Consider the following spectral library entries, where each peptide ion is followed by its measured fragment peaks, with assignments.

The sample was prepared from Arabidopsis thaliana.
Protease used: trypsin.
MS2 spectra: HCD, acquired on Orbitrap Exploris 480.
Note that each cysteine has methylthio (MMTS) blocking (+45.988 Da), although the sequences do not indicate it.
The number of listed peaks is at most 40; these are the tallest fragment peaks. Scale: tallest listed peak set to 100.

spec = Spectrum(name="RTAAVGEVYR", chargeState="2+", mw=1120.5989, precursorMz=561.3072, mz=[120.066,128.359,129.103,136.076,139.065,157.109,158.093,175.120,204.135,206.093,213.136,223.984,227.285,227.301,269.107,319.161,321.157,437.253,499.301,539.296,543.792,547.250,552.302,552.796,556.321,623.315,657.372,668.336,685.365,722.388,756.436,767.410,784.435,793.425,815.396,864.465,919.507,947.501,965.508,1062.563], intensity=[6,5,6,27,5,18,11,49,10,5,7,5,8,47,6,9,20,16,7,12,6,5,34,100,6,9,6,5,38,7,13,6,22,11,6,17,12,20,39,12], label=["","","","imm. Y","","y1-H2O","y1-NH3","y1","","","","","","","","","y2-NH3","y3","b5","b6-NH3","","","prec-H2O^2","prec-NH3^2","b6","y5","a7","b7-NH3","b7","y6","a8","b8-NH3","b8","y7","","y8","a9","b9","y9",""])
Confidence in the match: 0.99

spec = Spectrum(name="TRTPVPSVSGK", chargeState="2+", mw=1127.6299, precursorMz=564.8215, mz=[129.103,130.087,136.076,147.113,167.082,185.092,186.124,204.135,227.103,227.301,241.130,248.162,258.157,273.157,291.167,359.205,370.210,390.235,511.299,527.331,542.811,555.326,555.818,574.321,711.416,721.401,739.411,749.351,766.457,770.440,810.485,838.479,871.488,897.516,907.501,925.513,954.538,982.533,999.448,1000.552], intensity=[72,24,8,51,6,7,18,65,6,25,21,7,11,10,100,9,7,11,6,35,24,95,33,67,6,21,47,8,7,14,76,55,15,20,8,41,17,31,8,14], label=["y1-H2O","y1-NH3","","y1","int(PS-H2O)","int(PS)","y2-H2O","y2","","","b2-NH3","","b2","y3-H2O","y3","b3","b7^2","y4","","a5","","b5","prec-H2O^2","y6","a7","b7-H2O","b7","","","y8","a8","b8","y9","a9","b9-H2O","b9","a10","b10","",""])
Confidence in the match: 0.99

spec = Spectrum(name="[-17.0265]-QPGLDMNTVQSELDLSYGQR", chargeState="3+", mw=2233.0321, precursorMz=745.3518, mz=[120.675,143.118,151.982,171.114,174.047,175.119,187.034,196.892,201.124,209.092,216.098,227.296,286.140,351.203,360.201,379.198,414.272,494.227,523.263,543.221,554.030,610.296,631.298,720.463,723.378,796.724,822.344,838.408,840.361,951.492,952.483,964.145,1038.506,1080.538,1167.570,1278.609,1321.610,1365.605], intensity=[4,12,5,6,4,9,5,4,8,6,5,100,6,16,16,8,13,17,18,5,4,27,4,5,20,5,13,18,10,13,6,5,6,6,12,5,7,5], label=["","int(GL-CO)","","int(GL)","","y1","","","int(TV)","b2","int(NT)","","int(GLD)","a4","y3","b4","","b5","y4","","","y5","","","y6","","b8-H2O","y7","b8","y8","","","","y9","y10","y11-NH3","",""])
Confidence in the match: 0.99